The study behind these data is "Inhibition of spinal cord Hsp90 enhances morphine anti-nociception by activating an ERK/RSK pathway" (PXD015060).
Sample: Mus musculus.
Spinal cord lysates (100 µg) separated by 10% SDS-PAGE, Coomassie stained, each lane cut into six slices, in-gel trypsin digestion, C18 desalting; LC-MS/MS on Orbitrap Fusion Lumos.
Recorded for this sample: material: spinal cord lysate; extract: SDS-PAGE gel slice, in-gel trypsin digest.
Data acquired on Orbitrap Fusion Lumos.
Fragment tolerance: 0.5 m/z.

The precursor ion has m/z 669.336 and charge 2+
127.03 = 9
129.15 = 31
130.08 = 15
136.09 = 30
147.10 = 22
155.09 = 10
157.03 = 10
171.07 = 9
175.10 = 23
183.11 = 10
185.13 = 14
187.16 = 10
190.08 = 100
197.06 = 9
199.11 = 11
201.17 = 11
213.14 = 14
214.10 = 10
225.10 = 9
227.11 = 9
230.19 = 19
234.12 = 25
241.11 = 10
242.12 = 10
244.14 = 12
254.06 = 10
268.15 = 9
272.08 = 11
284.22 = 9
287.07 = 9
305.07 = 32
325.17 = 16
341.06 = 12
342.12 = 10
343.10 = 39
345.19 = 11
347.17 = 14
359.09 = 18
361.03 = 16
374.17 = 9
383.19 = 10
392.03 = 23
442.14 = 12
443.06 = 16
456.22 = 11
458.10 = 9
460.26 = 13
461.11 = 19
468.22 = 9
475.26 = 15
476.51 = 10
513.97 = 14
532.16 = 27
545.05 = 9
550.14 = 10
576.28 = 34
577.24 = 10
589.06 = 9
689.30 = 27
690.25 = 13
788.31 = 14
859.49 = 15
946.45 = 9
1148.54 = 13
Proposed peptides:
1. (ac)-M(ox)DSSAVITQISK	very strong
Formula: C55H96N14O22S; Monoisotopic mass: 1336.6544 Da; Share of listed intensity explained: 46%; Bonds covered: 11 of 11; Source protein: Carboxy-terminal domain RNA polymerase II polypeptide A small phosphatase 1 (Ctdsp1, P58466); Species: Mus musculus; Precursor neutral mass: 1336.657 Da; Residues the ladder does not order: none
Peak annotations: y1 = 147.10, y2 = 234.12, y3 = 347.17, y4 = 475.26, y5 = 576.28, y6 = 689.30, y6++ = 345.19, y7 = 788.31, y8 = 859.49, y9 = 946.45, y11 = 1148.54, b1 = 190.08, b2 = 305.07, b3 = 392.03, b5 = 550.14, y1-H2O = 129.15, b2-H2O = 287.07, b4-H2O = 461.11, b5-H2O = 532.16, y5 M+1 = 577.24, y6 M+1 = 690.25